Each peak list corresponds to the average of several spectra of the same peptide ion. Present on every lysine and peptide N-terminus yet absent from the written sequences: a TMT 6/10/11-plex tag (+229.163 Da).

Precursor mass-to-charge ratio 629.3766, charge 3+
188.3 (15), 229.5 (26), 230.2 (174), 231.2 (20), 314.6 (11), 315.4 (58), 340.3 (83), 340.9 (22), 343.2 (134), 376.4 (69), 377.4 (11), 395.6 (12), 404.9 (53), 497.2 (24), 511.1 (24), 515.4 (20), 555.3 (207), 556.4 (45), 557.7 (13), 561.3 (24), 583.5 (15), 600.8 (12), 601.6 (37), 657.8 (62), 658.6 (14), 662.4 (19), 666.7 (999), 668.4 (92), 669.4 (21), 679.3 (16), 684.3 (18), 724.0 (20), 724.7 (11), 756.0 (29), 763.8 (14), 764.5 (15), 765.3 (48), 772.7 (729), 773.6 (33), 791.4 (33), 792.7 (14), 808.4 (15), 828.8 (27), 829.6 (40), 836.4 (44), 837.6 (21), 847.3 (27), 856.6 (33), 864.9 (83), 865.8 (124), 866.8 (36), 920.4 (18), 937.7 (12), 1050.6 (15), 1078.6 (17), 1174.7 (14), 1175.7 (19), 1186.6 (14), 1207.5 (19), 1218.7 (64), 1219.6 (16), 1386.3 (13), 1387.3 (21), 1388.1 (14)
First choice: LPDIPALEEFRK - 0.99
Modifications: only the fixed ones
Matched intensity: 68%
Bonds covered: 9 of 11
Order not fixed by the main ion series: L7-E8, F10-R11
Fragment ions: 376.4: y1+; 340.3: y3++; 404.9: y4++; 561.3: y7++; 1218.7: y8+; 666.7: y9++; 724.0: y10++; 772.7: y11++; 343.2: b1+; 555.3: b3+; 668.4: b4+; 836.4: b6+; 1078.6: b8+; 756.0: b11++; 791.4: y4-NH3+; 377.4: y1+ isotope; 556.4: b3+ isotope; 669.4: b4+ isotope; 837.6: b6+ isotope; 1219.6: y8+ isotope

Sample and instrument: Sample origin: Zea mays. The method of fragmentation was CID. Fragment tolerance: 0.5 m/z.